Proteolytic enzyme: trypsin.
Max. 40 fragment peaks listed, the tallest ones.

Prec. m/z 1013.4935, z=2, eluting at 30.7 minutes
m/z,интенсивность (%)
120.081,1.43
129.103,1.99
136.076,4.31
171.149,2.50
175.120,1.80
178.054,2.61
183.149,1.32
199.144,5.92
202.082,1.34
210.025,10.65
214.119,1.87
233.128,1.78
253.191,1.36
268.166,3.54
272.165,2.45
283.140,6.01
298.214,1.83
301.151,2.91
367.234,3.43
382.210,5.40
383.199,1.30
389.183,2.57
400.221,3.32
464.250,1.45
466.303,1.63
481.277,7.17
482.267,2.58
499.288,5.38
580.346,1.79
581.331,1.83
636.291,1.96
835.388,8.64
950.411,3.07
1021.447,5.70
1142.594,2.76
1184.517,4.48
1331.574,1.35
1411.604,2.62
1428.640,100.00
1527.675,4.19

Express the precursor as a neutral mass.
The expression (m/z − 1.00728) × 2 evaluates to 2024.972 Da.

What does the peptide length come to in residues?
It contains 18 residues.

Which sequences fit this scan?
- VVVNSVPFYADAQGC(cam)FPR (confidence 99%)

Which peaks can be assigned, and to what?
120.081	immonium F
136.076	immonium Y
171.149	a_2+
175.120	y_1+
199.144	b_2+
202.082	int. NS
214.119	int. VN
283.140	int. VNS-H2O
298.214	b_3+
301.151	int. VNS
400.221	int. VVNS
481.277	b_5-H2O+
482.267	b_5-NH3+
499.288	b_5+
580.346	b_6-H2O+
581.331	b_6-NH3+
636.291	y_5+
835.388	y_7+
950.411	y_8+
1021.447	y_9+
1184.517	y_10+
1331.574	y_11+
1411.604	y_12-NH3+
1428.640	y_12+
1527.675	y_13+

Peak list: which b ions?
b2, b3 and b5.

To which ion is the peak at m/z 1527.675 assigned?
m/z 1527.675 is identified as y_13+, representing the last 13 residues (VPFYADAQGCFPR), charge 1+.

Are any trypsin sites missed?
The peptide contains none.

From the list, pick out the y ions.
y1, y5, y7, y8, y9, y10, y11, y12 and y13.